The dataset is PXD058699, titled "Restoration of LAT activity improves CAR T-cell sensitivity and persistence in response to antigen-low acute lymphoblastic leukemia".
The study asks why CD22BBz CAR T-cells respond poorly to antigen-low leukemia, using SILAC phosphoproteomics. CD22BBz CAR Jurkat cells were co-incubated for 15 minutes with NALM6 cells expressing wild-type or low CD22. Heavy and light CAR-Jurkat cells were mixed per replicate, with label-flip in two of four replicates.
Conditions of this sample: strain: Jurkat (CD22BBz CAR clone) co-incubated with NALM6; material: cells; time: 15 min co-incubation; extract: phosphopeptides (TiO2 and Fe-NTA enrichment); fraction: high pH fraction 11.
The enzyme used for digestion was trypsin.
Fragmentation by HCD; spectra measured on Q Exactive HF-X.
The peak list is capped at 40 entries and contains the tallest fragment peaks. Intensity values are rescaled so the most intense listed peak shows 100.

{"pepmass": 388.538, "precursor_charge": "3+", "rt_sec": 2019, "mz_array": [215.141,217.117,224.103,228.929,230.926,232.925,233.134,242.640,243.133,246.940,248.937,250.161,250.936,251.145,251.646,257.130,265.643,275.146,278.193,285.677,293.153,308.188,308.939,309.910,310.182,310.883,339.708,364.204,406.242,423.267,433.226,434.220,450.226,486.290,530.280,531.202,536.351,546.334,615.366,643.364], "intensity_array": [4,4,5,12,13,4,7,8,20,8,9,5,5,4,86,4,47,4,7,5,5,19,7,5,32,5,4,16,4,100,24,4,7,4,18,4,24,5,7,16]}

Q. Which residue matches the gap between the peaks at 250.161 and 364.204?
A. The separation is 114.043, consistent with asparagine (N) at residue mass 114.043.

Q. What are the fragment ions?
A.
215.141: int(LE-28)
217.117: b4-98^2
233.134: b2-17
243.133: int(LE)
250.161: b2
265.643: b5-98^2
293.153: y2-17
310.182: y2
364.204: b3
406.242: y3-17
423.267: y3
433.226: b4-98
530.280: b5-98
531.202: b4
536.351: y4
643.364: b6-98

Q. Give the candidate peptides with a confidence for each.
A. SR(+6.02)NS(+79.97)PLLER(+6.02)
Est. probability: 99%

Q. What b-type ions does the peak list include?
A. b2, b3 and b4.